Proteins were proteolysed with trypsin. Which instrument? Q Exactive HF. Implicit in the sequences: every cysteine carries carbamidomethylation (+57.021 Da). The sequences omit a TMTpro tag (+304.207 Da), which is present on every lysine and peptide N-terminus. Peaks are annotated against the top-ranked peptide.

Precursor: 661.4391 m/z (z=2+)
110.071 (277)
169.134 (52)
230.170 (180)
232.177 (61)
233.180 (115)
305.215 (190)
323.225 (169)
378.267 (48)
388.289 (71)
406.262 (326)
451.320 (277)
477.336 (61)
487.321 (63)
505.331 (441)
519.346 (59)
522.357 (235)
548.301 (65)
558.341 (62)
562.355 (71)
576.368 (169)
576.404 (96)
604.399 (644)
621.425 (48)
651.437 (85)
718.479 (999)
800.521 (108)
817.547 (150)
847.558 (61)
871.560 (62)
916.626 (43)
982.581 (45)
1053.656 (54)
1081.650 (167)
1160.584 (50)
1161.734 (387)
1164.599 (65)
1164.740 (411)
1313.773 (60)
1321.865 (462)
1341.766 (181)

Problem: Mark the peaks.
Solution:
451.32	y1
522.36	y2
621.43	y3
718.48	y4
817.55	y5
406.26	b1
505.33	b2
604.40	b3
800.52	b5
871.56	b6
487.32	b2-H2O
378.27	a1
477.34	a2
576.40	a3
1321.87	p
305.22	whole tag

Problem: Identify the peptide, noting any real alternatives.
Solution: TVVPVAK, probability 0.99

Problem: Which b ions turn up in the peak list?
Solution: b1, b2, b3, b5 and b6.